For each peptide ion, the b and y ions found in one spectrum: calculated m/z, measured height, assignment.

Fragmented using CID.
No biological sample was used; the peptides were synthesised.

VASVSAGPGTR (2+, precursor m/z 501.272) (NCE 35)
171.113/9 = b2; 175.119/1 = y1; 244.135/2 = y5^2+; 258.145/9 = b3; 276.167/2 = y2; 323.169/2 = y7^2+
357.213/9 = b4; 372.704/100 = y8^2+; 416.220/30 = y9^2+; 430.241/36 = y4; 444.245/12 = b5; 451.738/8 = y10^2+
487.262/80 = y5; 515.282/12 = b6; 558.299/38 = y6; 572.304/10 = b7; 645.331/95 = y7; 669.357/2 = b8
726.378/2 = b9; 744.400/20 = y8; 827.426/1 = b10; 831.432/41 = y9; 902.469/3 = y10

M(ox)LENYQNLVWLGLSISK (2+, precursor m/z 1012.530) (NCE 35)
347.229/4 = y3; 390.169/4 = b3; 434.261/21 = y4; 501.803/2 = y9^2+; 504.212/4 = b4; 547.345/7 = y5
558.345/3 = y10^2+; 604.366/72 = y6; 615.366/3 = y11^2+; 667.276/13 = b5; 717.451/43 = y7; 760.927/3 = y13^2+
795.334/4 = b6; 817.949/1 = y14^2+; 882.470/4 = y15^2+; 903.530/100 = y8; 909.377/6 = b7; 939.012/6 = y16^2+
1002.598/22 = y9; 1022.461/5 = b8; 1115.682/11 = y10; 1121.530/27 = b9; 1229.725/19 = y11; 1307.609/16 = b10
1357.784/17 = y12; 1420.693/24 = b11; 1477.714/6 = b12; 1520.847/8 = y13; 1590.798/12 = b13; 1634.890/8 = y14
1677.830/3 = b14; 1763.933/4 = y15; 1877.947/2 = b16

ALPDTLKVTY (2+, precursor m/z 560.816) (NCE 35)
182.081/3 = y1; 185.128/1 = b2; 283.129/2 = y2; 468.755/100 = y8^2+; 470.279/7 = b9^2+; 510.292/1 = y4
611.340/1 = b6; 724.424/2 = y6; 838.503/3 = b8; 839.451/1 = y7; 936.504/8 = y8; 939.551/5 = b9

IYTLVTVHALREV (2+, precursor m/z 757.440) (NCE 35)
247.129/2 = y2; 277.155/5 = b2; 362.709/2 = y6^2+; 378.202/11 = b3; 403.230/14 = y3; 412.243/1 = y7^2+
462.767/3 = y8^2+; 491.286/5 = b4; 512.301/7 = y9^2+; 516.314/17 = y4; 556.329/4 = b10^2+; 568.843/11 = y10^2+
587.351/37 = y5; 590.355/7 = b5; 619.367/30 = y11^2+; 634.380/44 = b11^2+; 691.403/5 = b6; 698.901/55 = b12^2+
700.898/15 = y12^2+; 724.410/79 = y6; 790.471/3 = b7; 823.478/30 = y7; 924.526/100 = y8; 927.530/17 = b8
998.567/13 = b9; 1023.595/40 = y9; 1111.651/13 = b10; 1136.679/12 = y10; 1237.726/15 = y11

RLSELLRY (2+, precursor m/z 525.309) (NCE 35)
182.081/14 = y1; 338.182/7 = y2; 434.772/100 = b7^2+; 451.266/14 = y3; 486.267/50 = b4; 564.350/50 = y4
599.351/50 = b5; 712.435/57 = b6; 780.425/21 = y6; 868.536/7 = b7; 893.509/29 = y7

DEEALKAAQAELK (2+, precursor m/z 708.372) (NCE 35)
245.077/16 = b2; 260.197/20 = y2; 330.190/3 = y6^2+; 343.671/1 = b6^2+; 365.708/1 = y7^2+; 374.119/19 = b3
389.239/5 = y3; 429.756/7 = y8^2+; 445.157/41 = b4; 460.277/15 = y4; 478.738/2 = b9^2+; 486.298/6 = y9^2+
514.256/4 = b10^2+; 521.816/29 = y10^2+; 558.241/23 = b5; 578.778/6 = b11^2+; 586.338/65 = y11^2+; 588.335/14 = y5
635.320/2 = b12^2+; 650.859/75 = y12^2+; 659.372/44 = y6; 686.336/10 = b6; 730.409/100 = y7; 757.373/18 = b7
828.410/12 = b8; 858.504/87 = y8; 956.468/10 = b9; 971.588/36 = y9; 1027.505/6 = b10; 1042.625/16 = y10
1156.548/40 = b11; 1171.668/6 = y11; 1269.632/17 = b12

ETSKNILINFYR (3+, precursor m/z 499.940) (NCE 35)
175.119/2 = y1; 243.129/2 = y3^2+; 300.150/17 = y4^2+; 337.179/1 = b6^2+; 338.182/17 = y2; 356.692/39 = y5^2+
393.721/15 = b7^2+; 413.235/10 = y6^2+; 450.263/10 = b8^2+; 469.777/2 = y7^2+; 485.251/26 = y3; 507.285/2 = b9^2+
580.819/4 = b10^2+; 599.294/100 = y4; 634.362/10 = y10^2+; 673.352/6 = b6; 712.378/73 = y5; 786.436/9 = b7
825.462/6 = y6; 899.520/2 = b8